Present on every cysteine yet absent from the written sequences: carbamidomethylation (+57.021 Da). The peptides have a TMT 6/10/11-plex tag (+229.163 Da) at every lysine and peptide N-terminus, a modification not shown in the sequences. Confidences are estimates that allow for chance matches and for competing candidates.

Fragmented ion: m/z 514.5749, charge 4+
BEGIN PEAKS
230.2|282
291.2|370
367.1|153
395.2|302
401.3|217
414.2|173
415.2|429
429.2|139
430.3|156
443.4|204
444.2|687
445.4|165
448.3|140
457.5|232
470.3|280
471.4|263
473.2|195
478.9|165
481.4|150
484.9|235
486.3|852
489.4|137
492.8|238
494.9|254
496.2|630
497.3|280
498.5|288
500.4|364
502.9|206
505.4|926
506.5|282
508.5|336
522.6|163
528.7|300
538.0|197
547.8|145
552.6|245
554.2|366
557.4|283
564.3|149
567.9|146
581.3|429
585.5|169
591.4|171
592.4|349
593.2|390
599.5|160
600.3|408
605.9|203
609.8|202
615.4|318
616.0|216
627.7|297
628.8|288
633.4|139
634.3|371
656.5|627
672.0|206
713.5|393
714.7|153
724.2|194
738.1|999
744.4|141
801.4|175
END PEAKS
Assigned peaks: y4 = 444.2; y5 = 581.3; y6 = 744.4; y7 = 801.4; y7^2 = 401.3; y9^2 = 615.4; y10^2 = 672.0; y11^3 = 486.3; b2 = 430.3; b4 = 600.3; b5 = 713.5; b7^2 = 592.4; b9^2 = 656.5; b10^2 = 738.1; y4 M+1 = 445.4; b5 M+1 = 714.7
Candidates, best first:
1) SILGLLKAGYHGVLR, probability 0.99
Modified residues: only the fixed ones
Elemental formula: C90[13C]8H165N23[15N]2O22
Error: -3.2 ppm
Species: Rattus norvegicus
Observed mass: 2054.270 Da

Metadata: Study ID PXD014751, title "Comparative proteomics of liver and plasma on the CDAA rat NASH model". Material from Rattus norvegicus was analysed. The sample: strain: Han Wistar (RjHan:WI); time: 12 weeks on diet; diet: CDAA and CSAA animals mixed in one TMT plex. Digestion protease: trypsin. MS2 spectra: CID, acquired on Orbitrap Fusion Lumos. The fragment scans are low resolution (about ±0.5 m/z).